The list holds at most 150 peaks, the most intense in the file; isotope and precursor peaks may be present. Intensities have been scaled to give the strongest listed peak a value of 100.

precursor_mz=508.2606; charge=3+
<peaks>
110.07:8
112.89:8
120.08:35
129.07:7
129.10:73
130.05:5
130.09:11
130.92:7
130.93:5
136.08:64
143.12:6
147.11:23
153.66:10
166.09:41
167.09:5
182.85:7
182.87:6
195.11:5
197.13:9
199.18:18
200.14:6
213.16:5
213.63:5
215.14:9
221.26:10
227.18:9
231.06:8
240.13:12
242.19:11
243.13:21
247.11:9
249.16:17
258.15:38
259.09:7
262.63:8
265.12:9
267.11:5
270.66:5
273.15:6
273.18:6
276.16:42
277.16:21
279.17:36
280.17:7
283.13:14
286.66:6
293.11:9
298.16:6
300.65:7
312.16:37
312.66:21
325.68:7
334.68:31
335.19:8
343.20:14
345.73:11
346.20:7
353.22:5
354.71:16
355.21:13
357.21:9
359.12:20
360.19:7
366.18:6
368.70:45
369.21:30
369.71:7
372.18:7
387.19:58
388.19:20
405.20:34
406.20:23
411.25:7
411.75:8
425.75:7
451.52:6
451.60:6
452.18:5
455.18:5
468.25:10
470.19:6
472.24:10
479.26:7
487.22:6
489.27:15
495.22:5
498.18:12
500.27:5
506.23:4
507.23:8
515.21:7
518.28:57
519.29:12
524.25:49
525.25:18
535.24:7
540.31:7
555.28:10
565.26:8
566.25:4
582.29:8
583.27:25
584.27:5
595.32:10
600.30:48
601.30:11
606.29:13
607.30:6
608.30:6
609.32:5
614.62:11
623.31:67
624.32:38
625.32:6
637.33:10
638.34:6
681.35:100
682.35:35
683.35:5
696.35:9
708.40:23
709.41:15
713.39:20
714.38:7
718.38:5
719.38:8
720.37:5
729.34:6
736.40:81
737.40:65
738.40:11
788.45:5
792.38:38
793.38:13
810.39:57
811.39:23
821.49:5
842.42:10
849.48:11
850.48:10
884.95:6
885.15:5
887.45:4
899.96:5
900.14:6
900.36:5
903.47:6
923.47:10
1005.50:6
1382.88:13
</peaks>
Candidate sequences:
  LKDDQLEYLEEK (confidence 0.99)
Calculated mass: 1521.7563 Da | Explained intensity: 40% | Bonds covered: 10 of 11 | Measured neutral mass: 1521.760 Da
Labelled peaks:
  129.10 y1-H2O
  130.09 y1-NH3
  136.08 imm. Y
  147.11 y1
  242.19 b2
  258.15 y2-H2O
  276.16 y2
  300.65 b5^2
  357.21 b3
  372.18 internal LEE
  387.19 y3-H2O
  388.19 internal LEY-H2O
  405.20 y3
  406.20 internal LEY
  472.24 b4
  487.22 internal KDDQ
  500.27 y4-H2O
  518.28 y4
  519.29 y4 M+1
  535.24 internal EYLE
  582.29 b5-H2O
  583.27 b5-NH3
  584.27 b5-NH3 M+1
  600.30 b5
  601.30 b5 M+1
  681.35 y5
  682.35 y5 M+1
  683.35 y5 M+2
  696.35 b6-NH3
  713.39 b6
  792.38 y6-H2O
  793.38 y6-H2O M+1
  810.39 y6
  811.39 y6 M+1
  842.42 b7
  923.47 y7
  1005.50 b8

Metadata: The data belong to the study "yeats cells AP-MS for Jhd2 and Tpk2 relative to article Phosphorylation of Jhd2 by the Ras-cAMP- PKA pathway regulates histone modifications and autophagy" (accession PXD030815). Sample from Saccharomyces cerevisiae. Recorded for this sample: material: affinity-purified protein complexes from cell lysate; medium: YPD rich medium; time: grown to OD600 1.0; extract: anti-FLAG or IgG bead affinity purification, on-bead trypsin digest. Digestion enzyme: trypsin. Instrument used: Q Exactive HF. Fragmentation used: HCD.